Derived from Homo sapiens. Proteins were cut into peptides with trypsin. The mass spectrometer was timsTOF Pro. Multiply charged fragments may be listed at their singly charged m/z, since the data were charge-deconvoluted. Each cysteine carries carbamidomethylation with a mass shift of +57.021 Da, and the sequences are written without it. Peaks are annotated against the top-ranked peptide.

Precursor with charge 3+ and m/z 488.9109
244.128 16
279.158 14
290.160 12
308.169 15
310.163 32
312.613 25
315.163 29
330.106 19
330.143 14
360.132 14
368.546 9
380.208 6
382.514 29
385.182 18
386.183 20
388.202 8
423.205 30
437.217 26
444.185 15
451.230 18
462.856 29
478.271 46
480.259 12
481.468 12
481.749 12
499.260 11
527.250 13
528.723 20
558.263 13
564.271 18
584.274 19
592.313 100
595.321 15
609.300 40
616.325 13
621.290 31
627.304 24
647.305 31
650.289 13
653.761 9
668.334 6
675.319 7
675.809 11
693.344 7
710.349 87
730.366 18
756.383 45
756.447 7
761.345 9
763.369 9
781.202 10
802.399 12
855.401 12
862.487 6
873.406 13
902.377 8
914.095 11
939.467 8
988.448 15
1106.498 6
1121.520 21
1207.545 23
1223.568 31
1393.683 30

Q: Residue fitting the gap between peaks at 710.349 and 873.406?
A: Spacing 163.057 -> tyrosine (Y), residue mass 163.063.

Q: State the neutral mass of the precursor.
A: 1463.711 Da; that is (m/z − 1.00728) times 3.

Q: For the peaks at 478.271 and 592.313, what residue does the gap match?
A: A difference of 114.042 is observed; it matches asparagine (N), residue mass 114.043.

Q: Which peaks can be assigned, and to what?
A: y4 478.271; y5 +N 592.313; y10 1223.568; y12 +GI 1393.683; b6 609.300; b7 +T 710.349; b8 +Y 873.406; y8-H2O 939.467; b8-H2O 855.401; internal GIHE 437.217

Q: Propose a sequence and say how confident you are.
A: AGIHETTYNSIMK (near certain, 99%)

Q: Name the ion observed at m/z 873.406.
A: Ion: b8. m/z: 873.406. Corresponds to the first 8 residues (AGIHETTY), charge 1+.